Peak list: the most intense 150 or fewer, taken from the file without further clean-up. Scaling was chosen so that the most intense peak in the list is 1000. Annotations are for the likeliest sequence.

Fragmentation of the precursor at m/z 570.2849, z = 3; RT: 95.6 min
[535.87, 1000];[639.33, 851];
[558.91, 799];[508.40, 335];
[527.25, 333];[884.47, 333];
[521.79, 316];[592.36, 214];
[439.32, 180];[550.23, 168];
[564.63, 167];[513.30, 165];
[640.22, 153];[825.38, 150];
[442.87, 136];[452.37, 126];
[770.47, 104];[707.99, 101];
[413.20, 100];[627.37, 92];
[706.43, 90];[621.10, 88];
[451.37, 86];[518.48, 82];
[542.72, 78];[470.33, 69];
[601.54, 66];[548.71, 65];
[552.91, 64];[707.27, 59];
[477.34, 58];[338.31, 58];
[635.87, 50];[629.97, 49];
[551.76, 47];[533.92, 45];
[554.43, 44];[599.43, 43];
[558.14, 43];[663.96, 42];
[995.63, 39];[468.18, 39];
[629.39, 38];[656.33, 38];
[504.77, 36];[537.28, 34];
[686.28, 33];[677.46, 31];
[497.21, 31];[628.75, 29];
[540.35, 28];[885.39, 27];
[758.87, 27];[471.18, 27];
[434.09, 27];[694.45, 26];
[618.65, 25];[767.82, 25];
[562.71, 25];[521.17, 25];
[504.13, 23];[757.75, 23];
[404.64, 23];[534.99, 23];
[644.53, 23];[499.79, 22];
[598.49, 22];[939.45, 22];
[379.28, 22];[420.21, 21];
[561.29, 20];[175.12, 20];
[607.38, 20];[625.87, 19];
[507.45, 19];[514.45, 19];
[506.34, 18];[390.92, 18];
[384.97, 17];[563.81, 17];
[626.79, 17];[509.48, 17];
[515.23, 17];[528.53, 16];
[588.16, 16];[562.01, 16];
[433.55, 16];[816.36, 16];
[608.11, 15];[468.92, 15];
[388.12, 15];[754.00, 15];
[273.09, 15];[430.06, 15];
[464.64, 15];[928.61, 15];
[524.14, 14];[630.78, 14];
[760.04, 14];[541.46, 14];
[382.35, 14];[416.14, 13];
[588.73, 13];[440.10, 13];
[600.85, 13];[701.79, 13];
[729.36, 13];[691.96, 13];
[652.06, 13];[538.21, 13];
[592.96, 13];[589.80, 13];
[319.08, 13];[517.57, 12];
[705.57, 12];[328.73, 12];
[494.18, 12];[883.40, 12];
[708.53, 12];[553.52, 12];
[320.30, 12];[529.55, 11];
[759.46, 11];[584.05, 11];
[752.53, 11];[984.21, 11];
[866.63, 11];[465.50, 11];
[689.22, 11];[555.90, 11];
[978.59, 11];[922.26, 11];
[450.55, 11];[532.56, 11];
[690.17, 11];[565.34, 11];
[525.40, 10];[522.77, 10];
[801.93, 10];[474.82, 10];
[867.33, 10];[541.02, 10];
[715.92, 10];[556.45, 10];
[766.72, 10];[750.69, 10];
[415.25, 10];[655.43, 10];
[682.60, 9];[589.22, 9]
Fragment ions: 175.12: y1, 338.31: y2, 439.32: y3, 639.33: y5, 825.38: y6, 413.20: y6++, 939.45: y7, 470.33: y7++, 527.25: y8++, 629.39: y10++, 452.37: b1, 599.43: b2, 656.33: b3, 770.47: b4, 884.47: b5, 442.87: b5++, 535.87: b6++, 635.87: b8++, 550.23: y4-H2O, 518.48: y8-H2O++, 564.63: prec-H2O+++, 640.22: y5 M+1, 885.39: b5 M+1
Top hit: (tmtpro)-FFGNNWAETYR
Confidence in the match: 99%
Elemental formula: C74[13C]7H110N18[15N]2O21
Precursor error: -0.1 ppm
Bonds covered: 9 of 10
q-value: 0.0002
Protein's organism: Mus musculus
Observed mass: 1707.833 Da
Stretches of unproven order: A7-E8

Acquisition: The sample originates from Mus musculus. Sample conditions: material: retina; mixed conditions: nine mouse strains at 4, 12 and 18 months, both sexes, plus pooled carrier channel. The protease here was trypsin. For these measurements the instrument was Orbitrap Eclipse and fragmentation was done by CID. Expect fragment mass errors of up to 0.5 m/z.